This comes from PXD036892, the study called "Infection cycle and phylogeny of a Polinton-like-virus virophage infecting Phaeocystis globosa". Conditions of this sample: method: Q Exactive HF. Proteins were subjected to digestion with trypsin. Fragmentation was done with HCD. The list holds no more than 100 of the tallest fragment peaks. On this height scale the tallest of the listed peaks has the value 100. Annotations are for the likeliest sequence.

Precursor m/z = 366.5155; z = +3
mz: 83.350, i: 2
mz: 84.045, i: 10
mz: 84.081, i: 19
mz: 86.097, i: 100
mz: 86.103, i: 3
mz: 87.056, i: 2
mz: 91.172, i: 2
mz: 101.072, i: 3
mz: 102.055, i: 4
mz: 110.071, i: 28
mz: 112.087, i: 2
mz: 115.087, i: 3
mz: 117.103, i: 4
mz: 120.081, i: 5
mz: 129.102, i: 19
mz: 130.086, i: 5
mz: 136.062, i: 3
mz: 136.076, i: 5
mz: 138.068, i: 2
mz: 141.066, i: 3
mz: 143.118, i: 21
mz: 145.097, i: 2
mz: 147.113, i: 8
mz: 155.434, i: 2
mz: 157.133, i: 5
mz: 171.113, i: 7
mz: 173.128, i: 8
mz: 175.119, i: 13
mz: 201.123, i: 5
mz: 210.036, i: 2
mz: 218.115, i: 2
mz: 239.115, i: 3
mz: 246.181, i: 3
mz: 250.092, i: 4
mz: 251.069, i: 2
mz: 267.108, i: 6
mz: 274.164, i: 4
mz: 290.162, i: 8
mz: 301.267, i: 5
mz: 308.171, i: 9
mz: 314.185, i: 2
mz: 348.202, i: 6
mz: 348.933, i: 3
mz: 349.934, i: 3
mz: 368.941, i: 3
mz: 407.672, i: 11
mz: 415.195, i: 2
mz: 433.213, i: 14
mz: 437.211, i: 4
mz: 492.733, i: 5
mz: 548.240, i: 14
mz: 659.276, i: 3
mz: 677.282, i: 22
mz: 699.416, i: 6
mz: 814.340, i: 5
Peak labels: 175.119 y1; 433.213 y4; 548.240 y5; 677.282 y6; 814.340 y7; 407.672 y7++; 492.733 y9++; 171.113 b2; 659.276 y6-H2O; 143.118 a2; 239.115 int HE-CO; 267.108 int HE; 308.171 int GIH; 437.211 int GIHE; 84.045 imm. E-H2O; 86.097 imm. L/I; 87.056 imm. N; 102.055 imm. E; 110.071 imm. H; 112.087 imm. R-NH3
Putative peptide: LGIHEDSGNR
Assignment confidence: near certain, 99%
Other contenders: none in contention
Elemental formula: C44H72N16O17
Calculated monoisotopic mass: 1096.5261 Da
Precursor error: -1.3 ppm
Explained intensity: 63%
Residues the ladder does not order: S7-N9